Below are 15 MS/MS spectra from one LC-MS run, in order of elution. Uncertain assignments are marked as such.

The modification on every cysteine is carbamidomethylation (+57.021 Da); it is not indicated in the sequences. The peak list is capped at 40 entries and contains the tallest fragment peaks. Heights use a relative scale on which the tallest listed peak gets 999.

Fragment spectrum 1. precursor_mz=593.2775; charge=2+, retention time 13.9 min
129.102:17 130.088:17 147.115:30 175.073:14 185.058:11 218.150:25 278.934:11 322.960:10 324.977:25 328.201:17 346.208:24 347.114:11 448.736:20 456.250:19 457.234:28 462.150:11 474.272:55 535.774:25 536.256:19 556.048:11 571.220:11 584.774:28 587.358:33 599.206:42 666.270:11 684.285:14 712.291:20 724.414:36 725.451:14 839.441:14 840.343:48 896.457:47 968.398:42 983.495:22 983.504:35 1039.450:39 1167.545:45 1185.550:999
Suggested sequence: DSSGDHIQQAK, probability 99%
Matched peaks:
129.102 17 y1-H2O+
130.088 17 y1-NH3+
147.115 30 y1+
175.073 14 a2+
185.058 11 b2-H2O+
218.150 25 y2+
278.934 11 unknown
322.960 10 unknown
324.977 25 unknown
328.201 17 y3-H2O+
346.208 24 y3+
347.114 11 b4+
448.736 20 y8++
456.250 19 unknown
457.234 28 y4-NH3+
462.150 11 b5+
474.272 55 y4+
535.774 25 y10++
536.256 19 unknown
556.048 11 unknown
571.220 11 unknown
584.774 28 precursor-NH3++
587.358 33 y5+
599.206 42 b6+
666.270 11 unknown
684.285 14 unknown
712.291 20 b7+
724.414 36 y6+
725.451 14 unknown
839.441 14 y7+
840.343 48 b8+
896.457 47 y8+
968.398 42 b9+
983.495 22 y9+
983.504 35 unknown
1039.450 39 b10+
1167.545 45 unknown
1185.550 999 precursor+

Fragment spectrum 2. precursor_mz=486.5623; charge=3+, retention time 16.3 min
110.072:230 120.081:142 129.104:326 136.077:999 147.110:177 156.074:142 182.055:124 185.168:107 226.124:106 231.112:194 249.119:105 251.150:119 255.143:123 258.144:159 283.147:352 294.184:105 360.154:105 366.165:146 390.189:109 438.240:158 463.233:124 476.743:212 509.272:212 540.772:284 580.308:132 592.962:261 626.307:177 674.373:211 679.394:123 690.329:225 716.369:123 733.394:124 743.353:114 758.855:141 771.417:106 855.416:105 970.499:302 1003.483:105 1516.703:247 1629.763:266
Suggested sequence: EFTPQM[Oxidation]QAAYQK, probability 90%
Matched peaks:
110.072 230 unknown
120.081 142 imm. F
129.104 326 y1-H2O+
136.077 999 imm. Y
147.110 177 y1+
156.074 142 unknown
182.055 124 unknown
185.168 107 unknown
226.124 106 unknown
231.112 194 unknown
249.119 105 a2+
251.150 119 unknown
255.143 123 y4++
258.144 159 y2-NH3+
283.147 352 unknown
294.184 105 unknown
360.154 105 b3-H2O+
366.165 146 unknown
390.189 109 unknown
438.240 158 y3+
463.233 124 unknown
476.743 212 unknown
509.272 212 y4+
540.772 284 y9++
580.308 132 y5+
592.962 261 unknown
626.307 177 unknown
674.373 211 unknown
679.394 123 unknown
690.329 225 unknown
716.369 123 unknown
733.394 124 unknown
743.353 114 unknown
758.855 141 unknown
771.417 106 unknown
855.416 105 y7+
970.499 302 unknown
1003.483 105 unknown
1516.703 247 unknown
1629.763 266 unknown

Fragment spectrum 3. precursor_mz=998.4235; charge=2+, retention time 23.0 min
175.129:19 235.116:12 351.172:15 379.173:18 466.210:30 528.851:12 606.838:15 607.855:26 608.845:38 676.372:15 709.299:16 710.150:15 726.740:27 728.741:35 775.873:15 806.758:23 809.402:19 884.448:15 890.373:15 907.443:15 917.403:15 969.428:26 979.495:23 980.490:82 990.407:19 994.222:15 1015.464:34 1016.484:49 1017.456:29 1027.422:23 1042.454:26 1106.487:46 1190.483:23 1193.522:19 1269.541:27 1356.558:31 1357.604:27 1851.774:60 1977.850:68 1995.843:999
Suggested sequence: GSPHSSSSYHYQSEGTER, probability 90%
Matched peaks:
175.129 19 unknown
235.116 12 unknown
351.172 15 unknown
379.173 18 b4+
466.210 30 b5+
528.851 12 unknown
606.838 15 unknown
607.855 26 unknown
608.845 38 unknown
676.372 15 unknown
709.299 16 b8-H2O+
710.150 15 unknown
726.740 27 unknown
728.741 35 unknown
775.873 15 unknown
806.758 23 unknown
809.402 19 unknown
884.448 15 unknown
890.373 15 b9+
907.443 15 unknown
917.403 15 y16-H2O++
969.428 26 y8+
979.495 23 unknown
980.490 82 unknown
990.407 19 unknown
994.222 15 unknown
1015.464 34 unknown
1016.484 49 unknown
1017.456 29 unknown
1027.422 23 b10+
1042.454 26 unknown
1106.487 46 y9+
1190.483 23 b11+
1193.522 19 unknown
1269.541 27 y10+
1356.558 31 y11+
1357.604 27 unknown
1851.774 60 y16+
1977.850 68 unknown
1995.843 999 precursor+

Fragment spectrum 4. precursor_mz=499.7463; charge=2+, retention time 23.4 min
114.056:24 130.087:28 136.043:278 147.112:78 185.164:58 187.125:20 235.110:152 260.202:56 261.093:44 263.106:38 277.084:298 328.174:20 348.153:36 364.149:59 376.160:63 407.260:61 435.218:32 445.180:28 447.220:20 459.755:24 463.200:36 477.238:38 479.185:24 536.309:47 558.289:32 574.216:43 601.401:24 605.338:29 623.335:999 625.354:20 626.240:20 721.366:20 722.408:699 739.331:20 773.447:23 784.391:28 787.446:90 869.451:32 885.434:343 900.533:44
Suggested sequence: EM[Oxidation]VTFLDK, probability 25%; alternatively something unlisted, probability 75%
Matched peaks:
114.056 24 unknown
130.087 28 y1-NH3+
136.043 278 unknown
147.112 78 y1+
185.164 58 unknown
187.125 20 unknown
235.110 152 unknown
260.202 56 unknown
261.093 44 unknown
263.106 38 unknown
277.084 298 b2+
328.174 20 unknown
348.153 36 a3+
364.149 59 unknown
376.160 63 b3+
407.260 61 unknown
435.218 32 y7++
445.180 28 unknown
447.220 20 unknown
459.755 24 unknown
463.200 36 unknown
477.238 38 unknown
479.185 24 unknown
536.309 47 unknown
558.289 32 unknown
574.216 43 unknown
601.401 24 unknown
605.338 29 y5-H2O+
623.335 999 y5+
625.354 20 unknown
626.240 20 unknown
721.366 20 unknown
722.408 699 y6+
739.331 20 unknown
773.447 23 unknown
784.391 28 unknown
787.446 90 unknown
869.451 32 y7+
885.434 343 unknown
900.533 44 unknown

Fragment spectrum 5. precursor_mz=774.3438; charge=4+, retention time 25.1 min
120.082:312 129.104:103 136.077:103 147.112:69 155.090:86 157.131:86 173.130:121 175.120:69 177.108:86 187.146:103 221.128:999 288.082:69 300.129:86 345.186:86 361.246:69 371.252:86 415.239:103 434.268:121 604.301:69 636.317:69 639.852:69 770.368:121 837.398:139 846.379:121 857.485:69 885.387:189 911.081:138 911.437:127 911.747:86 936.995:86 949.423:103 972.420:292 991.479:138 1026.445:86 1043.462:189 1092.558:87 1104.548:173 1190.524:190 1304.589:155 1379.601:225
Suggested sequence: TFDGDVFRFPGLCDYNFASDCRGSYK, probability 90%
Matched peaks:
120.082 312 imm. F
129.104 103 y1-H2O+
136.077 103 imm. Y
147.112 69 y1+
155.090 86 unknown
157.131 86 unknown
173.130 121 unknown
175.120 69 unknown
177.108 86 unknown
187.146 103 unknown
221.128 999 a2+
288.082 69 int. DGD
300.129 86 unknown
345.186 86 unknown
361.246 69 unknown
371.252 86 unknown
415.239 103 unknown
434.268 121 unknown
604.301 69 unknown
636.317 69 unknown
639.852 69 unknown
770.368 121 y6+
837.398 139 unknown
846.379 121 unknown
857.485 69 unknown
885.387 189 y7+
911.081 138 y23+++
911.437 127 unknown
911.747 86 unknown
936.995 86 unknown
949.423 103 y24+++
972.420 292 y8+
991.479 138 unknown
1026.445 86 b17++
1043.462 189 y9+
1092.558 87 unknown
1104.548 173 unknown
1190.524 190 y10+
1304.589 155 y11+
1379.601 225 unknown

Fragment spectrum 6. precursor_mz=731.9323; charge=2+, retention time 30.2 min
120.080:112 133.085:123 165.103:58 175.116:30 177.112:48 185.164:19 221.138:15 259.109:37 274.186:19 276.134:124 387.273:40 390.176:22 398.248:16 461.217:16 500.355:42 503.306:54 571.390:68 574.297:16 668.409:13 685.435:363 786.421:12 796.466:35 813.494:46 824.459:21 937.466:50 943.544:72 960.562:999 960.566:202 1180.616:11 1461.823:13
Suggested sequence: unidentified

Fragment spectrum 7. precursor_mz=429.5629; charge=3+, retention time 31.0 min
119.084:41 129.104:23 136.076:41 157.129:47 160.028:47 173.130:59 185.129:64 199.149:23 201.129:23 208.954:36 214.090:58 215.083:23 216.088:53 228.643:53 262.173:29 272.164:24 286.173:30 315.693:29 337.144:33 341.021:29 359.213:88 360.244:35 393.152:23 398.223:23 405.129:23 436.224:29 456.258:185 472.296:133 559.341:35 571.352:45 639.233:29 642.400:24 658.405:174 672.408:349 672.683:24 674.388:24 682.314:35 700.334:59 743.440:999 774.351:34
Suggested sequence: no reliable match

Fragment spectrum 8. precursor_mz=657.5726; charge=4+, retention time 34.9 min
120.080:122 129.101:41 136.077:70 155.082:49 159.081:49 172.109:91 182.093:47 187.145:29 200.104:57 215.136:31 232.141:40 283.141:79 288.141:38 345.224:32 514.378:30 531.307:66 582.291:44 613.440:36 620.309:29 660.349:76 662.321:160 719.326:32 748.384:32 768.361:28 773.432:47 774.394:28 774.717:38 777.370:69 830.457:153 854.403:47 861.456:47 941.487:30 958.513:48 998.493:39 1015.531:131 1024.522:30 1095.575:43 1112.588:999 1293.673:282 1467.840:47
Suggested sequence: no peptide assigned

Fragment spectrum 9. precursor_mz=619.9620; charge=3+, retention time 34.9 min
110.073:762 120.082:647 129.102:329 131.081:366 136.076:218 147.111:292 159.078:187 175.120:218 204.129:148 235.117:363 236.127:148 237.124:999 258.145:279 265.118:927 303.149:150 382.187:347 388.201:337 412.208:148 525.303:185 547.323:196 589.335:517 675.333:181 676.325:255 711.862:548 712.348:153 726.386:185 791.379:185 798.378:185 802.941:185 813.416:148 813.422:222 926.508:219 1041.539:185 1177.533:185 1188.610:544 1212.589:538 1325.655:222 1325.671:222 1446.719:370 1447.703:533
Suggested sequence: unassigned

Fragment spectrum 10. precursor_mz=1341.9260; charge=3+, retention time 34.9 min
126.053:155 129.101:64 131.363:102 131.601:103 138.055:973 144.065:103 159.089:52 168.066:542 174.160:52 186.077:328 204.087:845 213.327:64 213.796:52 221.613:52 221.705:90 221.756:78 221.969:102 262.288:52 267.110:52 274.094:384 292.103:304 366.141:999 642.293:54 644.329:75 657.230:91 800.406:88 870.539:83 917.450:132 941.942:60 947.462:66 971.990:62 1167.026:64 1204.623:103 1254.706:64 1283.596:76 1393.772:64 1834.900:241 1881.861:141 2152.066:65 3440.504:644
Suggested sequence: no peptide assigned

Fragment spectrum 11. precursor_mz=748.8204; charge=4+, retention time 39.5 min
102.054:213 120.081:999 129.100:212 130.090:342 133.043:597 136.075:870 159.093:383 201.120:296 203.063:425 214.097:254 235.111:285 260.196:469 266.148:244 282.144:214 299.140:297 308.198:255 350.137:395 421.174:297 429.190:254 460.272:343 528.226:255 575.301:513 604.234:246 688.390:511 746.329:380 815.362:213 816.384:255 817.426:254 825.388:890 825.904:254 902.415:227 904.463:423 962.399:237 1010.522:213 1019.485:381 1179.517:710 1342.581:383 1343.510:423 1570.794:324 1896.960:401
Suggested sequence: no peptide assigned

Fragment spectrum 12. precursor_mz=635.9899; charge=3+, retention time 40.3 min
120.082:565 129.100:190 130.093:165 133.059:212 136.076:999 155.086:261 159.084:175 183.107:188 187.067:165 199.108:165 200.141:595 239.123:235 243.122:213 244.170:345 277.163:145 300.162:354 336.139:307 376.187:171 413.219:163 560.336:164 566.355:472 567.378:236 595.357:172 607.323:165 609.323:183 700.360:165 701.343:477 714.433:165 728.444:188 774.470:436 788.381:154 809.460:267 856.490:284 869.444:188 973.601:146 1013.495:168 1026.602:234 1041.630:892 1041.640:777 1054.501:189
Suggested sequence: none found

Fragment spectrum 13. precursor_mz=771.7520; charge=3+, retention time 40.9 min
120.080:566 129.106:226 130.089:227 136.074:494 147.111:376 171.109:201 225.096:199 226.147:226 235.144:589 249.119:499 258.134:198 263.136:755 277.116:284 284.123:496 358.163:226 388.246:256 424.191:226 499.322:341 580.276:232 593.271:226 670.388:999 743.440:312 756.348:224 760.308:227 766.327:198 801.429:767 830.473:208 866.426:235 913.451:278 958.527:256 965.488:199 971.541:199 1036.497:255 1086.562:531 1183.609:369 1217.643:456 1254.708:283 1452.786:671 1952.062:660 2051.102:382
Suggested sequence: VYVEELKPTPEGDLEILLQK, probability 45%; alternatively something unlisted, probability 55%
Matched peaks:
120.080 566 unknown
129.106 226 unknown
130.089 227 unknown
136.074 494 imm. Y
147.111 376 y1+
171.109 201 unknown
225.096 199 unknown
226.147 226 unknown
235.144 589 a2+
249.119 499 unknown
258.134 198 unknown
263.136 755 b2+
277.116 284 unknown
284.123 496 int. PEG
358.163 226 unknown
388.246 256 y3+
424.191 226 unknown
499.322 341 unknown
580.276 232 unknown
593.271 226 unknown
670.388 999 unknown
743.440 312 unknown
756.348 224 unknown
760.308 227 unknown
766.327 198 unknown
801.429 767 unknown
830.473 208 unknown
866.426 235 unknown
913.451 278 unknown
958.527 256 b8+
965.488 199 unknown
971.541 199 unknown
1036.497 255 unknown
1086.562 531 unknown
1183.609 369 unknown
1217.643 456 unknown
1254.708 283 y11+
1452.786 671 y13+
1952.062 660 y17+
2051.102 382 y18+

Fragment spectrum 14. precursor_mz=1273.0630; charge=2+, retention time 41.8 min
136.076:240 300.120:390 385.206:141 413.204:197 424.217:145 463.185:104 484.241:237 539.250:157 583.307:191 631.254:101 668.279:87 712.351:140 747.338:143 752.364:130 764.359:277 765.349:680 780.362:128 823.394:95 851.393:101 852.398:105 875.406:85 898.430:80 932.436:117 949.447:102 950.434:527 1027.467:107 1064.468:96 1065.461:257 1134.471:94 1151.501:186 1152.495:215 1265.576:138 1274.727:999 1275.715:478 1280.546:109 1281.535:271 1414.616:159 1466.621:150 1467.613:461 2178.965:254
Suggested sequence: no peptide assigned

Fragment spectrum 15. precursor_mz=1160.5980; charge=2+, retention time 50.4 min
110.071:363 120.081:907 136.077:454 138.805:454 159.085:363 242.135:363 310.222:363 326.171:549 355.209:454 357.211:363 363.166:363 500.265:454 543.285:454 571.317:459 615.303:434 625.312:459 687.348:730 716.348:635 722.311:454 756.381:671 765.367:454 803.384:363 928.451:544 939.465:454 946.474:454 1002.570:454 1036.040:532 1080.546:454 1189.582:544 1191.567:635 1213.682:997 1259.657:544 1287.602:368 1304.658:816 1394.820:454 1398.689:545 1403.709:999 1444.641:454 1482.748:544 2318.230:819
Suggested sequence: no peptide assigned

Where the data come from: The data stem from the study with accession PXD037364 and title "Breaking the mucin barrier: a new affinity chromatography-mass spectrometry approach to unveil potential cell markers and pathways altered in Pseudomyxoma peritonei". Species listed for the study: Homo sapiens and Trypanosoma cruzi cruzi. The study develops an affinity chromatography protocol to deplete glycoproteins, albumin and immunoglobulins from mucinous pseudomyxoma peritonei tumours so that their proteome can be measured. Soft and hard mucin samples from low- and high-grade tumours were compared with control appendix and normal colon tissue by SWATH label-free quantification. Proteins were proteolysed with trypsin. Instrument used: TripleTOF 6600.